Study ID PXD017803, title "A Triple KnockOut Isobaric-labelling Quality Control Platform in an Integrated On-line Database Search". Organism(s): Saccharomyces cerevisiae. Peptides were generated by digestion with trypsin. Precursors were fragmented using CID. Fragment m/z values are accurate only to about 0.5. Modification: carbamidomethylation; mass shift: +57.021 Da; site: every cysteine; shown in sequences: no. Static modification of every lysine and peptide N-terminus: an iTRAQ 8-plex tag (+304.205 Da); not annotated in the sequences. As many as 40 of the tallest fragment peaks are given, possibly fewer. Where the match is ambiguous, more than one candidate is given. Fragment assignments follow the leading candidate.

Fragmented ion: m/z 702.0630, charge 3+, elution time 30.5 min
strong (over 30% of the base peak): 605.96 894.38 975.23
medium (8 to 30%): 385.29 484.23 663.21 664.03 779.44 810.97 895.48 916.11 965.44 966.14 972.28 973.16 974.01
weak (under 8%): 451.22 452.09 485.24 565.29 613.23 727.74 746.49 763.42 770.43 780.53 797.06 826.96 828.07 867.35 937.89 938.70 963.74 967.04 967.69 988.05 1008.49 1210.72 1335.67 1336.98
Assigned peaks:
y4 484.23
y5 613.23
y11 1210.72
y11++ 605.96
y12++ 663.21
y14++ 770.43
y15++ 826.96
b1 452.09
b2 565.29
b4 779.44
b5 894.38
b7 1008.49
b10 1335.67
b11++ 746.49
b12++ 810.97
b14++ 916.11
y7-NH3 867.35
y6++ or y10+++ 385.29
b15++ or y8-H2O 965.44
y4 isotope 485.24
b4 isotope 780.53
b5 isotope 895.48
Proposed sequence: FLVDDGGLVDREPIVR
Estimated probability: 99%
Other candidates: none
PTMs: only the fixed ones; Molecular formula: C87[13C]7H154N25[15N]O28; Calculated monoisotopic mass: 2103.1631 Da; Cleavages seen: 9 of 15; Protein's organism: Saccharomyces cerevisiae; Measured neutral mass: 2103.167 Da; Order not shown by the fragments: V3-D4, L8-D10, P13-I14, V15-R16